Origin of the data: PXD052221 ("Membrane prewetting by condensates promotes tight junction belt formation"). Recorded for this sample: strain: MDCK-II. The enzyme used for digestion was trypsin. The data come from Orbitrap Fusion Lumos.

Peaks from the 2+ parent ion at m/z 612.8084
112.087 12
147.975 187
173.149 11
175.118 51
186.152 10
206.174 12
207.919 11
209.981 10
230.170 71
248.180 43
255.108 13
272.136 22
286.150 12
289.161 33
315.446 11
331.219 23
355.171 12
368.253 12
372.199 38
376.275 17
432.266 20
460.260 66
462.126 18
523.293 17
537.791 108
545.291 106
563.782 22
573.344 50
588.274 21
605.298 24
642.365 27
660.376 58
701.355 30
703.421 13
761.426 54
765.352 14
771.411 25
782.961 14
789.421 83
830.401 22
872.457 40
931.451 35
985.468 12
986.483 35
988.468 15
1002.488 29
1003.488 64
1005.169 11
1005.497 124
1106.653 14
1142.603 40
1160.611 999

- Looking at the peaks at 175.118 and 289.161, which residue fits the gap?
  The residue matching the gap of 114.043 is asparagine (N), residue mass 114.043.

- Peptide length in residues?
  8 residues.

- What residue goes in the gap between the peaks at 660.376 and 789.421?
  That is a gap of 129.045, so it matches glutamate (E) (residue mass 129.043).

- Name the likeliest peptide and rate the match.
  {"[TMT6plex]-TEISEM[Oxidation]NR": "99%"}

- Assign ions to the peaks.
  immonium R-NH3 112.09
y1 175.12
cleaved tag 230.17
y2-NH3 272.14
y2 289.16
b1 331.22
y3-CH4SO 372.20
a2 432.27
b2 460.26
b3 573.34
y5-CH4SO 588.27
b4-H2O 642.37
b4 660.38
y6-CH4SO 701.36
a5 761.43
y6 765.35
b5-H2O 771.41
b5 789.42
y7-CH4SO 830.40
b6-CH4SO 872.46